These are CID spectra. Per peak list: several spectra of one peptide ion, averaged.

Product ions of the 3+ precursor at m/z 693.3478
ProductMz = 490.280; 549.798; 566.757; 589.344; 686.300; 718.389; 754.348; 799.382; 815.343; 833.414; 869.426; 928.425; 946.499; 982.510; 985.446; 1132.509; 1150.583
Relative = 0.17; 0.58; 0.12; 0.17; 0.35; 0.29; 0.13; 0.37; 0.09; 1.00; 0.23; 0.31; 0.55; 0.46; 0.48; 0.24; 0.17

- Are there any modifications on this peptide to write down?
  No modifications to list.

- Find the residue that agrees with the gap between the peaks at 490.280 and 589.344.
  Subtraction gives 99.064, which matches the residue mass of valine (V) (99.068).

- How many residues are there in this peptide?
  18 residues long.

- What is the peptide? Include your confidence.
  GLRDEDLEGFLDEVTIEK
ID confidence: 99%
Other contenders: none in contention

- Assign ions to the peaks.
  y4 = 490.280, b10^2+ = 566.757, y5 = 589.344, b6 = 686.300, y6 = 718.389, b7 = 799.382, y7 = 833.414, b8 = 928.425, y8 = 946.499, b9 = 985.446, b10 = 1132.509, y10 = 1150.583

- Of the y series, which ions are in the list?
  y4, y5, y6, y7, y8 and y10.

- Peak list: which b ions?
  b6, b7, b8, b9 and b10.

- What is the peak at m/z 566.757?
  Assignment for m/z 566.757: b10^2+, i.e. the first 10 residues (GLRDEDLEGF), charge 2+.